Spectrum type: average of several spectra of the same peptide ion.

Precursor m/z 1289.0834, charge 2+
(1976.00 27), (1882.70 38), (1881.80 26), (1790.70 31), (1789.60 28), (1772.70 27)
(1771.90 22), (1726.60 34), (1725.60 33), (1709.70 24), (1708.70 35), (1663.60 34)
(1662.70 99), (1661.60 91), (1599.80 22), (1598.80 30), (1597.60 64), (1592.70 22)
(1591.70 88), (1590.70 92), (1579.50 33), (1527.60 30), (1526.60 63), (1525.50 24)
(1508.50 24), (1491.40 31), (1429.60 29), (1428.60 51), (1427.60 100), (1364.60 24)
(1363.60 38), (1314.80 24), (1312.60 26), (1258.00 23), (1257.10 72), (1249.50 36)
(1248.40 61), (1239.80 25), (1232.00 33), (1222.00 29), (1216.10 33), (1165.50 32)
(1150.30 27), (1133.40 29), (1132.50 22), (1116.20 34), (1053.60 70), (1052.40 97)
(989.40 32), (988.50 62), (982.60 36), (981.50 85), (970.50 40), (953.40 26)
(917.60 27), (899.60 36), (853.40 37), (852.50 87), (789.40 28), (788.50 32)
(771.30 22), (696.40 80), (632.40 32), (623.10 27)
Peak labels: 696.40 y_6; 852.50 y_8 +GV; 981.50 y_9 +E; 1052.40 y_10 +A; 1165.50 y_11 +I; 1312.60 y_12 +M(ox); 1427.60 y_13 +D; 1590.70 y_14 +Y; 1661.60 y_15 +A; 1789.60 y_16 +Q; 1976.00 y_17 +W; 988.50 y_17(2+); 1232.00 y_22(2+); 788.50 b_7; 1150.30 b_10 +QAY; 1525.50 b_13 +DM(ox)I; 1725.60 b_15 +AE; 1881.80 b_17 +GV; 1771.90 y_16-H2O; 1772.70 y_16-NH3; 771.30 b_7-NH3; 1132.50 b_10-H2O; 1133.40 b_10-NH3; 1508.50 b_13-NH3; 853.40 y_8 13C; 982.60 y_9 13C; 1053.60 y_10 13C; 1428.60 y_13 13C; 1591.70 y_14 13C; 1662.70 y_15 13C; 1726.60 b_15 13C; 1790.70 y_16 13C
Ranked matches:
- NSQTGNWQAYDM(ox)IAEGVSM(ox)ITTK (secure)
Mods: oxidation on M12 and oxidation on M19; Calculated mass: 2576.1523 Da; Cleavages seen: 12 of 22; Source protein: Intermembrane phospholipid transport system binding protein MlaC (mlaC, P0ADV7); Location: 155-177; Taxon: Escherichia coli; Residues whose order the peaks leave open: S2-N6, G16-V17, S18-K23

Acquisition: The analysed material came from Escherichia coli. How were the ions fragmented? By CID. Fragment m/z values are accurate only to about 0.5.